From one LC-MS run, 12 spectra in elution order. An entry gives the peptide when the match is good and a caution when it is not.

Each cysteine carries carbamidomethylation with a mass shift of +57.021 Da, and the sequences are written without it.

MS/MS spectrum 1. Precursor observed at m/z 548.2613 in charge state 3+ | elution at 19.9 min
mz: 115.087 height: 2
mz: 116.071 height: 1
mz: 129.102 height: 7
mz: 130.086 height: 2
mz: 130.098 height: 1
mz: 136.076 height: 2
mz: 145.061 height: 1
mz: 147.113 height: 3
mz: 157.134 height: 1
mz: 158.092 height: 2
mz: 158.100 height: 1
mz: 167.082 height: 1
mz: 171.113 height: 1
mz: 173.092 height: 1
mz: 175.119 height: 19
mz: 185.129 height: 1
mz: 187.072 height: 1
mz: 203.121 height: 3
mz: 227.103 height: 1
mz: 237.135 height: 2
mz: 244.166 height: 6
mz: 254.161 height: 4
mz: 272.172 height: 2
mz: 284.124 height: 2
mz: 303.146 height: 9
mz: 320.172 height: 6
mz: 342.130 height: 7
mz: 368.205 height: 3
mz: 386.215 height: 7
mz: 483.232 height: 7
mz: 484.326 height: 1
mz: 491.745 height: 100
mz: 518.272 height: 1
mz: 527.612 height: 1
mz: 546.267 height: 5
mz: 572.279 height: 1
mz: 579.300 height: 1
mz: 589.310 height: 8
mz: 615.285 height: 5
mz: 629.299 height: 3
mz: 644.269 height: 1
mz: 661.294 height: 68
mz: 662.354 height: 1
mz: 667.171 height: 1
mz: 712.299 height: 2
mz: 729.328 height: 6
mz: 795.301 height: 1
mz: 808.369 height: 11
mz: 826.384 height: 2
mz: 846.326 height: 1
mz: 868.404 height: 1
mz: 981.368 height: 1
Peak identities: 175.119 = y1 +R, 615.285 = y5, 729.328 = y6 +N, 491.745 = y8²⁺ +PR, 320.172 = b2 +YR, 546.267 = b4 +PE, 661.294 = b5 +D, 158.092 = y1-NH3, 712.299 = y6-NH3, 868.404 = y7-NH3, 483.232 = y8-NH3²⁺, 303.146 = b2-NH3, 644.269 = b5-NH3, 518.272 = a4, 227.103 = PE internal, 254.161 = RP internal, 342.130 = PED internal, 368.205 = PRN internal, 579.300 = PRNPN internal, 136.076 = imm Y
First choice: YRPEDPRNPNNDR
Probability: 99%

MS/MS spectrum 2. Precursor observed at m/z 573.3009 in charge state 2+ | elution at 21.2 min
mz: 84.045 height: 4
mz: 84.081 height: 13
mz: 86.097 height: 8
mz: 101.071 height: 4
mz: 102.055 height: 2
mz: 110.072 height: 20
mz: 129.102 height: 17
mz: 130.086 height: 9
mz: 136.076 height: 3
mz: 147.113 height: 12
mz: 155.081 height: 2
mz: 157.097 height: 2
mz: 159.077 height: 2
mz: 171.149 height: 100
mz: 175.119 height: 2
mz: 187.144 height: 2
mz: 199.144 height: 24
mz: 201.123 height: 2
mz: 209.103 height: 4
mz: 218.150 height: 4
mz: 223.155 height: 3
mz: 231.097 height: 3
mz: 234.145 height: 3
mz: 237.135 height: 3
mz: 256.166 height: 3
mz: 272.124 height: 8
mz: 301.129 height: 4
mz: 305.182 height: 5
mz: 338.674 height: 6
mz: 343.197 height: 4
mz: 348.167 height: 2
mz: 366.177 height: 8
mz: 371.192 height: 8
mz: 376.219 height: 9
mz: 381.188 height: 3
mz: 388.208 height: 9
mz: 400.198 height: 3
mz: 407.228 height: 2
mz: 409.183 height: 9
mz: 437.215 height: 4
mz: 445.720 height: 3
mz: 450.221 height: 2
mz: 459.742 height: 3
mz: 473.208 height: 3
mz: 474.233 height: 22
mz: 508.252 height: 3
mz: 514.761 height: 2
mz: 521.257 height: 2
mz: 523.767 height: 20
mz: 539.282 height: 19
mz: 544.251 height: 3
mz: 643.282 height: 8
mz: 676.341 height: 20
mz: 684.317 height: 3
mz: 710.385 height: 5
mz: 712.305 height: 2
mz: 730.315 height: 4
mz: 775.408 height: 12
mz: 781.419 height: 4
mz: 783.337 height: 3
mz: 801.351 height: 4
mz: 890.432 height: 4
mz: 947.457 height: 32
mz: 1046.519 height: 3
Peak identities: 147.113 = y1 +K, 218.150 = y2 +A, 305.182 = y3 +S, 376.219 = y4 +A, 539.282 = y5 +Y, 676.341 = y6 +H, 338.674 = y6²⁺, 775.408 = y7 +V, 388.208 = y7²⁺, 890.432 = y8 +D, 445.720 = y8²⁺, 947.457 = y9 +G, 474.233 = y9²⁺, 1046.519 = y10 +V, 523.767 = y10²⁺, 199.144 = b2 +VV, 256.166 = b3 +G, 371.192 = b4 +D, 129.102 = y1-H2O, 130.086 = y1-NH3, 201.123 = y2-NH3, 514.761 = y10-H2O²⁺, 171.149 = a2, 343.197 = a4, 157.097 = VG internal, 159.077 = AS internal, 237.135 = VH internal, 272.124 = VGD internal, 301.129 = HY internal, 400.198 = VHY internal, 409.183 = GDVH internal, 84.081 = imm K-NH3, 110.072 = imm H, 136.076 = imm Y
First choice: VVGDVHYASAK
Probability: 99%

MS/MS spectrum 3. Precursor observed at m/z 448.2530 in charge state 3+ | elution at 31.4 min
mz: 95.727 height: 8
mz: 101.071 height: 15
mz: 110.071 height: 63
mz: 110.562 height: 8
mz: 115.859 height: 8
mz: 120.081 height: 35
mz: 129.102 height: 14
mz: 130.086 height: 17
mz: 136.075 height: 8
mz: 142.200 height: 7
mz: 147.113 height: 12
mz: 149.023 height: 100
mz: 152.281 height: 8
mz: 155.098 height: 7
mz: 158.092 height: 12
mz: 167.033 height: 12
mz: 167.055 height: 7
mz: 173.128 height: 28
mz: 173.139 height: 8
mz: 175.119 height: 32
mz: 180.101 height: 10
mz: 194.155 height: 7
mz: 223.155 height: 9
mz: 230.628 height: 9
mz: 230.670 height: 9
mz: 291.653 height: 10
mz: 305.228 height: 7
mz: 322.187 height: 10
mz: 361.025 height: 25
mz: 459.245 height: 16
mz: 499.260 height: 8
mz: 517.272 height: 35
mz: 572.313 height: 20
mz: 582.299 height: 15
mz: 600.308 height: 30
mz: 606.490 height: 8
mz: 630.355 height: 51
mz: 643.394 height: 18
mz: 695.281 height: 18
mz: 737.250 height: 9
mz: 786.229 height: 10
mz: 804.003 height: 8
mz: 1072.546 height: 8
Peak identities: 175.119 = y1 +R, 517.272 = y4 +VNE, 630.355 = y5 +I, 499.260 = b4, 600.308 = b5 +T, 158.092 = y1-NH3, 120.081 = b2-NH3²⁺, 582.299 = b5-H2O, 291.653 = b5-H2O²⁺, 572.313 = a5
First choice: RVENTLIVNER
Probability: 99%

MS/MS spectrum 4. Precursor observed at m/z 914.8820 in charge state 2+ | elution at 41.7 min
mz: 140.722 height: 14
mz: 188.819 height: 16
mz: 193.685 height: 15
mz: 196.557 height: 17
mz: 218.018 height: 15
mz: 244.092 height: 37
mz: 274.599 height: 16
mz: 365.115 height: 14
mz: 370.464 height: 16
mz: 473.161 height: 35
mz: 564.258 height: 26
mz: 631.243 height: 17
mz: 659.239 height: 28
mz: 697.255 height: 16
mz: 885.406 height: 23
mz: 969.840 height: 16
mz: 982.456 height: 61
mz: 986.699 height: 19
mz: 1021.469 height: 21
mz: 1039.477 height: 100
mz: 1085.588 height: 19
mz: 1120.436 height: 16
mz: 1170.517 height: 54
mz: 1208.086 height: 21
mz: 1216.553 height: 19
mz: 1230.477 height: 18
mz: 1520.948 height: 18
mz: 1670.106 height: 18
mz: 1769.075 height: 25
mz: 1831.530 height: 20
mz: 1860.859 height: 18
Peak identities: 564.258 = y6, 885.406 = y9 +PSH, 982.456 = y10 +P, 1039.477 = y11 +G, 1170.517 = y12 +M, 244.092 = b2 +DQ, 473.161 = b4 +ND, 659.239 = b5 +W, 1021.469 = y11-H2O, 631.243 = a5
First choice: DQNDWMGPPSHGDGSTK
Probability: 90%

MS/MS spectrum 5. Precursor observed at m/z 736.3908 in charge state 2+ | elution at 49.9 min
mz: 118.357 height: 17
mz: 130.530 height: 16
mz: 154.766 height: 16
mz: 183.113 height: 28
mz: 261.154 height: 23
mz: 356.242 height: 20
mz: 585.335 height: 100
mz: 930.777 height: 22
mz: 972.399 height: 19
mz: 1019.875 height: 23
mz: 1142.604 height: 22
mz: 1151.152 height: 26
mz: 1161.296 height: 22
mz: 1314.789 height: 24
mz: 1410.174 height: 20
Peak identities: 261.154 = y2 +NK, 585.335 = y5 +PNI, 1142.604 = y11, 183.113 = b2-H2O
First choice: VTEGTSVNVPNINK
Probability: 60%

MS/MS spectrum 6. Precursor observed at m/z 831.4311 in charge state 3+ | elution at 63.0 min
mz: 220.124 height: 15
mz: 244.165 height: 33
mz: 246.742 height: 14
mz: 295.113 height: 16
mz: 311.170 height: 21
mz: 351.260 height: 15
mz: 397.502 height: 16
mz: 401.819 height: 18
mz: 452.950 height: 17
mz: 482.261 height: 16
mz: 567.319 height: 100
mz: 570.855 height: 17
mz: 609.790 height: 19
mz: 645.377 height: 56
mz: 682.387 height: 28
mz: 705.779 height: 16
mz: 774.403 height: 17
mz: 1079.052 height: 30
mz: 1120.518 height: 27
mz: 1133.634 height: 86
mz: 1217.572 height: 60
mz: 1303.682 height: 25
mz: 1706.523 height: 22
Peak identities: 244.165 = y2 +PK, 682.387 = y8, 1133.634 = y13, 567.319 = y13²⁺, 311.170 = APAA internal
First choice: AAPPPSYAPAPMHAPPSAVGAPAAAPK
Probability: 60%

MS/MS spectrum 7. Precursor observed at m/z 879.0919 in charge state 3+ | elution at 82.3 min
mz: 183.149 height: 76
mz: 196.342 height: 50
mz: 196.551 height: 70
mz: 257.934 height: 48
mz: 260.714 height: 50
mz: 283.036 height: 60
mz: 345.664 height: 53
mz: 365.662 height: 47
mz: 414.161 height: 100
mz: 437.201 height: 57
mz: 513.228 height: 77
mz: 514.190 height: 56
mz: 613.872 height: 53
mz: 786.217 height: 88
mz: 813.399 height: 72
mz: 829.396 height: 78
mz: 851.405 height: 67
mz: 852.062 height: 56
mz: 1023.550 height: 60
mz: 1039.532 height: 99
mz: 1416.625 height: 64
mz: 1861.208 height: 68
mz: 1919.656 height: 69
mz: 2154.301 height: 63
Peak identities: 365.662 = b6²⁺, 829.396 = b7 +V, 1039.532 = b9 +PI
First choice: NNRPTM[Oxidation]VPIPDSNVSFGQATQMSK
Probability: 50%
Not ruled out: NNRPTMVPIPDSNVSFGQATQM[Oxidation]SK (10%)

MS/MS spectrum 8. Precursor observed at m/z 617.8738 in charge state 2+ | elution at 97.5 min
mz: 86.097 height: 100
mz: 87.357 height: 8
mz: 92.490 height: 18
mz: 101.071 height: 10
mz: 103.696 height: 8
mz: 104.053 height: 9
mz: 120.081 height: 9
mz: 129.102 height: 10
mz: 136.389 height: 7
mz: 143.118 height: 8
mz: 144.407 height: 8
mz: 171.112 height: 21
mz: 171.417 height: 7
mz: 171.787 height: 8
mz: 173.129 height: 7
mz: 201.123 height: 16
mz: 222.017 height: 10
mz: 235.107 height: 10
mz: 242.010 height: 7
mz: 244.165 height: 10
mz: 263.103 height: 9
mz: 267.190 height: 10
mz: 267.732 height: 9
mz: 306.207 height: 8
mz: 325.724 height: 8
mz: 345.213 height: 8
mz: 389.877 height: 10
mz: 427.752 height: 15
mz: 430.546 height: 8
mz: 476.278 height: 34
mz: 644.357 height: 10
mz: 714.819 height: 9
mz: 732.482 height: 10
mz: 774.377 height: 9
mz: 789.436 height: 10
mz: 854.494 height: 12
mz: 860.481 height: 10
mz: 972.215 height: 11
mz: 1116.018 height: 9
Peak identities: 244.165 = y2 +PK, 345.213 = y3 +T, 644.357 = y6 +VAE, 854.494 = y8 +PI, 427.752 = y8²⁺, 476.278 = y9²⁺ +P, 171.112 = b2 +GI, 129.102 = y1-H2O, 143.118 = a2, 86.097 = imm L/I
First choice: GILPPIVAETPK
Probability: 99%

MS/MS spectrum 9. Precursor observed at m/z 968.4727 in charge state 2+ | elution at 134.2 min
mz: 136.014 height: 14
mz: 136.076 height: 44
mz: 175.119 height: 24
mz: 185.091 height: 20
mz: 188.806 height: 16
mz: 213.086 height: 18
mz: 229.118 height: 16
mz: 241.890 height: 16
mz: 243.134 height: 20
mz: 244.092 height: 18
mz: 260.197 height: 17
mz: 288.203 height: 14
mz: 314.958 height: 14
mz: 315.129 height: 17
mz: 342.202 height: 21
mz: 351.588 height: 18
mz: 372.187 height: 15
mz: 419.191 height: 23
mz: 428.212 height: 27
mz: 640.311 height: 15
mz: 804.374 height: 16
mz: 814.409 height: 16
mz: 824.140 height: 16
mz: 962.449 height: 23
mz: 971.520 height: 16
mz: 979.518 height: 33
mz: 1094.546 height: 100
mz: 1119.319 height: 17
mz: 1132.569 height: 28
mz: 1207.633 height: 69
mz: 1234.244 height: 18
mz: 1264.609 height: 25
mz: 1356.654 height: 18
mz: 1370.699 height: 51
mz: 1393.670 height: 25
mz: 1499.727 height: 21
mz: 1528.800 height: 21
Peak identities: 175.119 = y1 +R, 288.203 = y2 +I, 979.518 = y8, 1094.546 = y9 +D, 1207.633 = y10 +I, 1370.699 = y11 +Y, 1499.727 = y12 +E, 419.191 = b4-H2O, 229.118 = ID internal, 243.134 = EI internal, 136.076 = imm Y
First choice: YTTAEYIDSLQSFEIR
Probability: 90%

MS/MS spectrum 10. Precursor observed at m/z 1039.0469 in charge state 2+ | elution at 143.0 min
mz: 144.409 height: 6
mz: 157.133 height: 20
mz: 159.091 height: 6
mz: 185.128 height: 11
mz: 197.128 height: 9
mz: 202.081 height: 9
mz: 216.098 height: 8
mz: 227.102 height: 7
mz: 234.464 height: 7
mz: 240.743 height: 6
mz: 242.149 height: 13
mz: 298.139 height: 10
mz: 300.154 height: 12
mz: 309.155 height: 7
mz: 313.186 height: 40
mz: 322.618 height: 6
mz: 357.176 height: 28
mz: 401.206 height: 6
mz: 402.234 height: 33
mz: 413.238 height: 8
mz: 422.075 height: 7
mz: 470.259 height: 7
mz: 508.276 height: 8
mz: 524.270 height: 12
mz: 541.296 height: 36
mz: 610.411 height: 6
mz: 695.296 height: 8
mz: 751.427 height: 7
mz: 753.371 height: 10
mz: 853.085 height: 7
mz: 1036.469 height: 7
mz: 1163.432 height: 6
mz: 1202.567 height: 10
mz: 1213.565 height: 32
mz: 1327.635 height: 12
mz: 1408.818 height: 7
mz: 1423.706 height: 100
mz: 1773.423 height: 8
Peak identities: 753.371 = y7, 1213.565 = y11, 1423.706 = y13 +PL, 185.128 = b2 +AI, 313.186 = b3 +Q, 541.296 = b5 +LD, 751.427 = b7 +IP, 524.270 = b5-NH3, 157.133 = a2, 227.102 = PE internal, 242.149 = IQ internal, 298.139 = PEA internal, 357.176 = QLD internal, 470.259 = IQLD internal, 508.276 = PLPEA internal, 695.296 = PEAYSF internal
First choice: AIQLDIPLPEAYSFESVGK
Probability: 90%

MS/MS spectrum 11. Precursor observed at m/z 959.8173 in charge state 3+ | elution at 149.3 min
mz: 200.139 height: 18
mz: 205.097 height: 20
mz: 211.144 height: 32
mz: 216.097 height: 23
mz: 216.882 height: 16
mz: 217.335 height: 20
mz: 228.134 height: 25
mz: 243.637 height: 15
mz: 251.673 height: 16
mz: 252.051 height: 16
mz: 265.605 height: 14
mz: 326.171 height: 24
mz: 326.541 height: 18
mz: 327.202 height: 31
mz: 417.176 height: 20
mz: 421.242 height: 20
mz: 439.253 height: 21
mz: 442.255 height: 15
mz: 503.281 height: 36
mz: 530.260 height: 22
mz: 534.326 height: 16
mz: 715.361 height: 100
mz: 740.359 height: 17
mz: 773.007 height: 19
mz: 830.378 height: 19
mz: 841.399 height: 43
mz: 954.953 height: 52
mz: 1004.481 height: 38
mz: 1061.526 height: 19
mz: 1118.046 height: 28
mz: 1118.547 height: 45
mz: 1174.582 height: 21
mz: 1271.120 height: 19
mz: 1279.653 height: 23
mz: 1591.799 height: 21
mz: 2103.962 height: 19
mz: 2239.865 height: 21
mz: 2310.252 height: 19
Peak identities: 503.281 = y4, 715.361 = y6 +PD, 830.378 = y7 +D, 954.953 = y16²⁺, 1004.481 = y17²⁺ +V, 1118.046 = y19²⁺ +NL, 1174.582 = y20²⁺ +L, 1279.653 = y22²⁺ +PL, 205.097 = b2 +GF, 417.176 = b4 +DP, 530.260 = b5 +L, 740.359 = b7-NH3, 200.139 = LN-CO internal, 211.144 = PL internal, 228.134 = LN internal, 326.171 = DPL internal, 327.202 = NLV internal, 439.253 = DPLL internal, 1118.547 = y19²⁺+i
First choice: GFDPLLNLVLDGTIEYMRDPDDQLK
Probability: 90%

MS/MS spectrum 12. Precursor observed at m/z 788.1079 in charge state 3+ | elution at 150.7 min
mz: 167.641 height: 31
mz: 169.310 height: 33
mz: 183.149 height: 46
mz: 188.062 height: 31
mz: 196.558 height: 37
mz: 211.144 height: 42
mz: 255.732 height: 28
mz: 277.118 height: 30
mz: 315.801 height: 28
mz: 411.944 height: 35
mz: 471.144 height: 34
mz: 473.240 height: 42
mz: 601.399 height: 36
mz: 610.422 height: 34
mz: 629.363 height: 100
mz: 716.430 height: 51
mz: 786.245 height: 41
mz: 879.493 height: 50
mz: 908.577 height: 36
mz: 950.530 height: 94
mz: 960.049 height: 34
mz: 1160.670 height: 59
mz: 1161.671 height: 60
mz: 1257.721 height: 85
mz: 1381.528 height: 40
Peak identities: 601.399 = y5, 716.430 = y6 +D, 879.493 = y7 +Y, 950.530 = y8 +A, 1160.670 = y10 +PL, 1257.721 = y11 +P, 629.363 = y11²⁺, 277.118 = b2 +FE, 473.240 = b4-H2O, 183.149 = PL-CO internal, 211.144 = PL internal, 1161.671 = y10+i
First choice: FETLIVGLMTPPLAYDVTLLR
Probability: 90%

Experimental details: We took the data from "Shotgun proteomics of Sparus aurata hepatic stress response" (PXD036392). Source organism: Sparus aurata. Sample details: material: liver; trial: overcrowding; time: 54 days. Digested with trypsin. MS instrument: Q Exactive.